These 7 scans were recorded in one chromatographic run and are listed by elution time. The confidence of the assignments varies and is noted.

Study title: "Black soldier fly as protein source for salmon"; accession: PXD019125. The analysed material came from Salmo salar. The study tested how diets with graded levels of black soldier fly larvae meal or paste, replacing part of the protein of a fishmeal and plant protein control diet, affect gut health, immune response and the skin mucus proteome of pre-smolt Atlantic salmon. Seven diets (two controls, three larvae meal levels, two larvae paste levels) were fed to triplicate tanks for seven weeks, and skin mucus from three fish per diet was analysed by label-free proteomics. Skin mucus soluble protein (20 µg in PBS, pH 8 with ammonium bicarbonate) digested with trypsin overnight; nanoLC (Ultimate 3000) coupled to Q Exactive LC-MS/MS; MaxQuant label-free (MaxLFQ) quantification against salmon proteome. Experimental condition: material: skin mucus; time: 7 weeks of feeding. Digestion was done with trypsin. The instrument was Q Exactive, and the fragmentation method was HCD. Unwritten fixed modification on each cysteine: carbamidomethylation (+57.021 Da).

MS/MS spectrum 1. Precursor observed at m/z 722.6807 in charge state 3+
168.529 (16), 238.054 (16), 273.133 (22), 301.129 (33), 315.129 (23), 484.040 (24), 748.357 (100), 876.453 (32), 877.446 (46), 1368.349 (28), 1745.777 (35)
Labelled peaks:
- 748.36: y7
- 876.45: y8
- 301.13: b2
- 273.13: a2
- 315.13: NAE internal
Top hit: HYNAELEAVDFKSNAETAR at M+1
Estimated confidence: 60%
Observed mass: 2165.020 Da (M+1 peak)

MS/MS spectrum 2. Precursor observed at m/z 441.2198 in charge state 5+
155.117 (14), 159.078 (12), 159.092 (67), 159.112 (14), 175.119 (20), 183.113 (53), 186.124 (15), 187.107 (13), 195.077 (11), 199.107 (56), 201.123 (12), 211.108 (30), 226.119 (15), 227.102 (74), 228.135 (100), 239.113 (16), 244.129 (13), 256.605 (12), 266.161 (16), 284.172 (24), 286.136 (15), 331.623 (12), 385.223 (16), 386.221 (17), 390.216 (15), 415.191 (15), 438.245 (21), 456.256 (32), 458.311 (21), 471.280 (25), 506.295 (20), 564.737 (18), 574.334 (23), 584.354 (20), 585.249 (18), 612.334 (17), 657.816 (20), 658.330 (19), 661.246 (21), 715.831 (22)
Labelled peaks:
- 284.17: y2
- 385.22: y3
- 456.26: y4
- 584.35: y5
- 657.82: y11++
- 228.14: b2
- 658.33: b6
- 715.83: b13++
- 266.16: y2-H2O
- 438.25: y4-H2O
- 211.11: b2-NH3
- 386.22: WKA internal
- 159.09: imm W
Top hit: LNPEFGLDGDKEDWKATHK at M+2
Estimated confidence: 90%
Taxon: Salmo salar
Observed mass: 2201.063 Da (M+2 peak)
Order not shown by the fragments: L1-N2, P3-G6, L7-D8, G9-D13, H18-K19

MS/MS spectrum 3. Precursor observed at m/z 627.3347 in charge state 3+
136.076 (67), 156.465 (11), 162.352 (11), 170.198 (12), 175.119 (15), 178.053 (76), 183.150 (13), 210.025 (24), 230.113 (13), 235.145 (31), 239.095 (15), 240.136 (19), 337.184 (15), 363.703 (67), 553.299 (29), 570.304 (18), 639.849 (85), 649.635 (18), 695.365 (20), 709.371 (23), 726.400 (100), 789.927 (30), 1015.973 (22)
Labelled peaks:
- 175.12: y1
- 726.40: y6
- 363.70: y6++
- 639.85: y11++
- 789.93: y14++
- 709.37: y6-NH3
- 695.37: y12-NH3++
- 230.11: TQ internal
- 553.30: PLNLD internal
Top hit: GGSVATQPLNLDPSNRPR at M+1
Estimated confidence: 60%
Observed mass: 1878.982 Da (M+1 peak)

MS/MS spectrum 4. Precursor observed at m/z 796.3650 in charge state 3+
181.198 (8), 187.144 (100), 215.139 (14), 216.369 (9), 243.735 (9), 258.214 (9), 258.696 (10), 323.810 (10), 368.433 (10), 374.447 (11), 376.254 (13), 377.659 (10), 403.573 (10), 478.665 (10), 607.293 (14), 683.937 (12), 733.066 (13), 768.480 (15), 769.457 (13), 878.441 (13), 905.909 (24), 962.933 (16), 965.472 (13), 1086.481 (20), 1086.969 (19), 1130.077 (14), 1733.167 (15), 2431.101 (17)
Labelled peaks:
- 607.29: y6
- 878.44: y9
- 965.47: y10
- 905.91: y17++
- 215.14: b2
- 187.14: a2
Top hit: TLSCLGDEDRCISATVNTGGMK at M+2
Estimated confidence: 60%
Observed mass: 2386.073 Da (M+2 peak)

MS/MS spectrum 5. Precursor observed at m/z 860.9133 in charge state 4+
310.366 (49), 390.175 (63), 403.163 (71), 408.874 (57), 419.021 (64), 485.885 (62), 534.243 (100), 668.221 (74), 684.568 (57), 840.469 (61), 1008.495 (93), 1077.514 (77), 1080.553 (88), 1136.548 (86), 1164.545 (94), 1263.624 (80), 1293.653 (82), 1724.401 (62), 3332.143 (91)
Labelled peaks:
- 534.24: y4
- 1077.51: y9
- 1164.55: y10
- 1263.62: y11
- 403.16: ICE internal
Top hit: TVICEIMNSKVFEECHKAVSPDAFIQACR at M+1
Estimated confidence: 60%
Observed mass: 3439.624 Da (M+1 peak)

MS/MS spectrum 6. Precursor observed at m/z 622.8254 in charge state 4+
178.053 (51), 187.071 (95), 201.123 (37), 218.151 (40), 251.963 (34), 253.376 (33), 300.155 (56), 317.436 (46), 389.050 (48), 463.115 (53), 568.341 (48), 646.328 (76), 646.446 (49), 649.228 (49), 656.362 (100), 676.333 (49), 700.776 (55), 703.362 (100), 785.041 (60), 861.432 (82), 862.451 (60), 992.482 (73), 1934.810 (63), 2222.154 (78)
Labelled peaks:
- 218.15: y2
- 676.33: y6
- 861.43: y8
- 992.48: y9
- 646.33: y12++
- 187.07: b2
- 300.16: b3
- 656.36: b6
- 201.12: y2-NH3
Top hit: GELKDLLNAELGEIMGKNTDQAK at M+1
Estimated confidence: 90%
Taxon: Salmo salar
Observed mass: 2487.272 Da (M+1 peak)
Order not shown by the fragments: G1-E2, K4-L6, L7-L11, G12-I14, G16-K17, N18-Q21, A22-K23

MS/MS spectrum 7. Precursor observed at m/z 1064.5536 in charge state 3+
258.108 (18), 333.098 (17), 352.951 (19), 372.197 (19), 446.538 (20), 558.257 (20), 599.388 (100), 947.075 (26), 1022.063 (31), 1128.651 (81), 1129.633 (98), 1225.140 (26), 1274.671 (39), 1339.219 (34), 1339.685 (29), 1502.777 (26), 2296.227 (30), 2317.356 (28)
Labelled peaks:
- 599.39: y5
- 1128.65: y10
- 1022.06: y18++
- 1225.14: y21++
- 1274.67: y22++
- 258.11: ADA internal
Top hit: AIADAAEVENYGVRIN(+0.98)TLCPAFVDTPLLR at M+2
Estimated confidence: 50%
Alternative assignments: AIADAAEVENYGVRINTLCPAFVDTPLLR at M+3 - 5%
Observed mass: 3190.639 Da (M+2 peak)